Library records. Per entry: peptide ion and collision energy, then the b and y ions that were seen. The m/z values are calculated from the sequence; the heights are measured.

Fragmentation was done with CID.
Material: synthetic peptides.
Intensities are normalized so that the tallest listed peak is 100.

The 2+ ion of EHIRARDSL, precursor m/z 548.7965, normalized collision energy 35
267.1088=2 = b2
359.2037=2 = y6 2+
380.1928=1 = b3
382.2197=10 = b6 2+
415.7458=2 = y7 2+
439.7332=100 = b7 2+
483.2492=14 = b8 2+
484.2752=55 = y8 2+
490.2620=1 = y4
536.2939=3 = b4
561.2991=5 = y5

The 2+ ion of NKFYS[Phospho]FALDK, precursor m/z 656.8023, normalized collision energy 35
243.1452=18 = b2
262.1397=11 = y2
375.2238=9 = y3
380.6675=1 = y6 2+
390.2136=20 = b3
446.2609=11 = y4
462.1992=1 = y7 2+
469.6940=4 = b7 2+
526.2361=3 = b8 2+
535.7333=4 = y8 2+
553.2769=25 = b4
583.7495=3 = b9 2+
593.3293=22 = y5
599.7808=100 = y9 2+
760.3277=23 = y6
867.3437=3 = b6
923.3911=11 = y7
938.3808=4 = b7
1051.4648=9 = b8
1070.4595=35 = y8
1166.4918=12 = b9

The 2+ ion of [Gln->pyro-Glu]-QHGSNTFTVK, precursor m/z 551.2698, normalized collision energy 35
246.1812=6 = y2
249.0982=51 = b2
306.1197=13 = b3
347.2289=14 = y3
393.1517=8 = b4
428.6828=2 = b8 2+
494.2973=14 = y4
495.7538=5 = y9 2+
507.1946=17 = b5
595.3450=19 = y5
608.2423=4 = b6
709.3879=25 = y6
755.3107=5 = b7
796.4199=21 = y7
853.4414=100 = y8
856.3584=4 = b8
955.4268=7 = b9

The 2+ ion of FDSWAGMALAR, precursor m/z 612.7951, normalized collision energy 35
175.1190=2 = y1
246.1561=14 = y2
263.1026=13 = b2
345.1918=5 = y7 2+
350.1347=15 = b3
359.2401=19 = y3
430.2773=37 = y4
438.2314=2 = y8 2+
481.7475=13 = y9 2+
536.2140=11 = b4
539.2609=1 = y10 2+
561.3177=20 = y5
618.3392=100 = y6
664.2725=4 = b6
689.3763=99 = y7
795.3130=13 = b7
866.3502=9 = b8
875.4556=24 = y8
962.4877=45 = y9
979.4342=12 = b9
1050.4713=6 = b10
1077.5146=4 = y10

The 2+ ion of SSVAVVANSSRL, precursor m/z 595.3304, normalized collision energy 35
274.1397=18 = b3
288.2030=27 = y2
345.1768=18 = b4
375.2350=18 = y3
444.2453=36 = b5
462.2671=18 = y4
529.7831=100 = b11 2+
543.3137=36 = b6
576.3100=45 = y5
614.3508=27 = b7
647.3471=55 = y6
728.3937=18 = b8
746.4155=73 = y7
815.4258=36 = b9
845.4839=27 = y8
902.4578=18 = b10
916.5211=9 = y9
1058.5588=18 = b11

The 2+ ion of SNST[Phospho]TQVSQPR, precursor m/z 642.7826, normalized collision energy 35
202.0822=2 = b2
272.1717=81 = y2
289.1143=3 = b3
400.2303=42 = y3
470.1283=3 = b4
487.2623=100 = y4
542.2452=6 = y9 2+
571.1760=10 = b5
586.3307=56 = y5
599.2666=4 = y10 2+
699.2345=11 = b6
714.3893=33 = y6
798.3029=29 = b7
815.4370=10 = y7
885.3350=10 = b8
996.4510=14 = y8
1013.3936=31 = b9
1083.4830=10 = y9
1110.4463=1 = b10

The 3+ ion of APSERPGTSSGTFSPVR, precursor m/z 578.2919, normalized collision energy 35
169.0972=3 = b2
175.1190=2 = y1
229.6397=2 = y4 2+
256.1292=2 = b3
271.1401=1 = b5 2+
303.1739=2 = y5 2+
353.6978=2 = y6 2+
371.2401=8 = y3
385.1718=6 = b4
398.7010=1 = b8 2+
442.2170=5 = b9 2+
458.2722=14 = y4
469.2405=5 = y9 2+
485.7331=9 = b10 2+
514.2438=9 = b11 2+
519.7643=3 = y10 2+
541.2729=7 = b5
548.2751=29 = y11 2+
564.7676=12 = b12 2+
596.8015=5 = y12 2+
605.3406=18 = y5
638.3256=6 = b6
674.8521=43 = y13 2+
681.8179=6 = b14 2+
695.3471=2 = b7
706.3882=7 = y6
730.3442=5 = b15 2+
739.3734=12 = y14 2+
763.4097=13 = y7
779.8784=6 = b16 2+
782.8893=100 = y15 2+
796.3948=2 = b8
831.4157=10 = y16 2+
850.4418=4 = y8
883.4268=3 = b9
970.4589=2 = b10
1027.4803=1 = b11

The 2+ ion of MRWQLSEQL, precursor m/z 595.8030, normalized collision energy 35
260.1605=16 = y2
288.1489=3 = b2
389.2031=3 = y3
466.2263=26 = b7 2+
474.2282=7 = b3
476.2351=9 = y4
530.2827=100 = y8 2+
589.3192=5 = y5
602.2867=4 = b4
715.3708=18 = b5
717.3777=5 = y6
802.4028=12 = b6
903.4570=3 = y7
931.4454=38 = b7
1059.5582=6 = y8

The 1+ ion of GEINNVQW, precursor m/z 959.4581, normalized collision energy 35
333.1557=11 = y2
414.1983=3 = b4
432.2242=3 = y3
528.2413=10 = b5
546.2671=5 = y4
627.3097=100 = b6
660.3100=10 = y5
755.3682=63 = b7
773.3940=15 = y6

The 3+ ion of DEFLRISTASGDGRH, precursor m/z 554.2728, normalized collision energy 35
156.0768=1 = y1
185.1033=5 = y3 2+
242.6168=4 = y4 2+
245.0768=16 = b2
271.1275=10 = y5 2+
312.1779=2 = y2
314.6435=23 = y6 2+
331.1689=3 = b5 2+
350.1621=10 = y7 2+
369.1993=19 = y3
387.7109=3 = b6 2+
392.1452=11 = b3
400.6859=8 = y8 2+
431.2269=5 = b7 2+
444.2019=8 = y9 2+
481.7507=17 = b8 2+
484.2263=19 = y4
500.7440=10 = y10 2+
505.2293=8 = b4
517.2693=10 = b9 2+
541.2477=34 = y5
578.7945=11 = y11 2+
589.2960=2 = b11 2+
628.2798=57 = y6
635.3365=31 = y12 2+
646.8095=13 = b12 2+
661.3304=12 = b5
675.3203=3 = b13 2+
699.3169=24 = y7
708.8707=100 = y13 2+
753.3708=45 = b14 2+
773.3920=7 = y14 2+
774.4145=14 = b6
800.3646=10 = y8
861.4465=9 = b7
887.3966=4 = y9
962.4942=10 = b8
1033.5312=11 = b9
1120.5634=2 = b10
1292.6117=2 = b12

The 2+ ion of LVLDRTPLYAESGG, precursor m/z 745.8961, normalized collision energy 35
220.0928=4 = y3
326.2438=1 = b3
349.1354=8 = y4
398.2398=2 = b7 2+
420.1725=24 = y5
441.2708=2 = b4
525.7643=1 = y10 2+
536.3135=6 = b9 2+
571.8320=17 = b10 2+
583.2358=35 = y6
597.3719=8 = b5
636.3533=68 = b11 2+
639.8199=17 = y12 2+
679.8694=100 = b12 2+
689.3541=5 = y13 2+
696.3199=6 = y7
698.4196=44 = b6
708.3801=24 = b13 2+
793.3727=36 = y8
795.4723=2 = b7
894.4203=8 = y9
908.5564=53 = b8
1050.5215=4 = y10
1071.6198=89 = b9
1142.6569=38 = b10
1165.5483=7 = y11
1271.6995=26 = b11
1278.6324=9 = y12

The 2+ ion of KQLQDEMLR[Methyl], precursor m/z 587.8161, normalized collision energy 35
189.1346=12 = y1
257.1608=6 = b2
302.2187=8 = y2
339.1680=1 = y5 2+
370.2449=11 = b3
403.1973=3 = y6 2+
433.2592=20 = y3
459.7393=3 = y7 2+
493.7524=2 = b8 2+
498.3035=5 = b4
523.7686=23 = y8 2+
562.3018=49 = y4
613.3304=20 = b5
677.3287=37 = y5
742.3730=7 = b6
805.3873=40 = y6
873.4135=3 = b7
918.4713=100 = y7
986.4976=12 = b8
1046.5299=65 = y8

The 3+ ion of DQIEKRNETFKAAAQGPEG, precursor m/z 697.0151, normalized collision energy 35
244.0928=8 = b2
302.1347=14 = y3
357.1768=3 = b3
359.1561=13 = y4
486.2195=3 = b4
487.2147=5 = y5
488.2484=2 = y10 2+
507.2542=5 = b8 2+
557.7780=3 = b9 2+
558.2518=7 = y6
603.2935=3 = y12 2+
614.3144=5 = b5
629.2889=22 = y7
631.3122=6 = b10 2+
660.3149=20 = y13 2+
730.8782=4 = b12 2+
738.3655=4 = y14 2+
766.3968=22 = b13 2+
770.4155=2 = b6
802.4130=43 = y15 2+
828.4210=8 = y9
865.9446=100 = b15 2+
866.9343=41 = y16 2+
884.4584=1 = b7
894.4554=88 = b16 2+
923.4763=21 = y17 2+
975.4894=3 = y10
1007.5031=1 = b18 2+
1013.5010=2 = b8
1076.5371=4 = y11
1261.6172=2 = b10